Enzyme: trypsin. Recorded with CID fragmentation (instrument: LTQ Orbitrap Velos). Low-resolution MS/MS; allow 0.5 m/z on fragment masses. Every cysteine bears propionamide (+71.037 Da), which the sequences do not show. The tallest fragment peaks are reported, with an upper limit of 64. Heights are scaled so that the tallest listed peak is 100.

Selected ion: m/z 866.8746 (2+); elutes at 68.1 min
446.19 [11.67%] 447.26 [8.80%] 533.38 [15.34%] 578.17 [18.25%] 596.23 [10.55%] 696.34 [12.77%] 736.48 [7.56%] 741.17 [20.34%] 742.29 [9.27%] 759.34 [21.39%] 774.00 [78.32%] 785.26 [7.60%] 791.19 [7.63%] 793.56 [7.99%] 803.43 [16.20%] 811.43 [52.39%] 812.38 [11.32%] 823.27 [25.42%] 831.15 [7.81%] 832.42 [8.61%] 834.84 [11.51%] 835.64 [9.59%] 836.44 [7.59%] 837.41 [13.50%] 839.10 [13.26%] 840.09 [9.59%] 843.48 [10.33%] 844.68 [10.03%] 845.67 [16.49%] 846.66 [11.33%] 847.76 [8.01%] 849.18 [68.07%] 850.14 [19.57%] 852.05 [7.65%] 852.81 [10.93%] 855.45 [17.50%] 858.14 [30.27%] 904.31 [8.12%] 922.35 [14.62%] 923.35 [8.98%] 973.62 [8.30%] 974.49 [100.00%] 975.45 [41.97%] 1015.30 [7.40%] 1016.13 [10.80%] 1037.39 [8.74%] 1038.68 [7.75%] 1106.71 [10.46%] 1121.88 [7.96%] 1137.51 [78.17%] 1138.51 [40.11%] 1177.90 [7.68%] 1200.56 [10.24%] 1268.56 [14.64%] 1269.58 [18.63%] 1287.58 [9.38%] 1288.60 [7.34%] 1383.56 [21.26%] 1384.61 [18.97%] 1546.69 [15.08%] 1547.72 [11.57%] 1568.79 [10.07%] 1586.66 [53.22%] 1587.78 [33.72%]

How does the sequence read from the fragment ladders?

Neutral precursor mass: 1731.735 Da, from m/z 866.8746 at charge 2+.

Series: y; read from: C-terminus; start: water plus a proton (19.018):
y? 446.19: +427.17 = a stretch of undetermined residues
y? 533.38: +87.19 = S
y? 696.34: +162.96 = Y
y? 811.43: +115.09 = D
y? 974.49: +163.06 = Y
y? 1137.51: +163.02 = Y
y? 1268.56: +131.05 = M
y? 1383.56: +115.00 = D
y? 1546.69: +163.13 = Y
What remains between the final y ion and the whole peptide (MH+)? 186.05 = maybe W, or A + D, or E + G, or S + V; order not shown

Reading the b ions from the N-terminus, with a proton (1.007) as the start:
b? 596.23: +595.22 = a stretch of undetermined residues
b? 759.34: +163.11 = Y
b? 922.35: +163.01 = Y
b? 1037.39: +115.04 = D
b? 1200.56: +163.17 = Y
b? 1287.58: +87.02 = S
b? 1586.66: +299.08 = maybe L/I + W; order not shown
Beyond the last b ion, up to the whole peptide (MH+, less water): 128.07 = K/Q

Together the steps give (186.05 Da)YDMYYDYS(299.08 Da)(K/Q), with each open stretch written as its mass.

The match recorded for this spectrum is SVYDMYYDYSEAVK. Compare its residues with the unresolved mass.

SV accounts for the 186.05 gap (calc. 186.100).
EAV accounts for the 299.08 gap (calc. 299.148).
The whole peptide comes to 1731.734 Da, against 1731.735 measured.

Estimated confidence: almost certain, 99%
Fragment annotation: 446.19 [y4] | 533.38 [y5] | 578.17 [b5-H2O] | 596.23 [b5] | 696.34 [y6] | 759.34 [b6] | 774.00 [y12(2+)] | 793.56 [y7-H2O] | 811.43 [y7] | 812.38 [y7 13C] | 858.14 [parent-H2O(2+)] | 904.31 [b7-H2O] | 922.35 [b7] | 923.35 [b7 13C] | 974.49 [y8] | 975.45 [y8 13C] | 1037.39 [b8] | 1137.51 [y9] | 1138.51 [y9 13C] | 1200.56 [b9] | 1268.56 [y10] | 1269.58 [b10-H2O] | 1287.58 [b10] | 1288.60 [b10 13C] | 1383.56 [y11] | 1384.61 [y11 13C] | 1546.69 [y12] | 1547.72 [y12 13C] | 1586.66 [b13] | 1587.78 [b13 13C]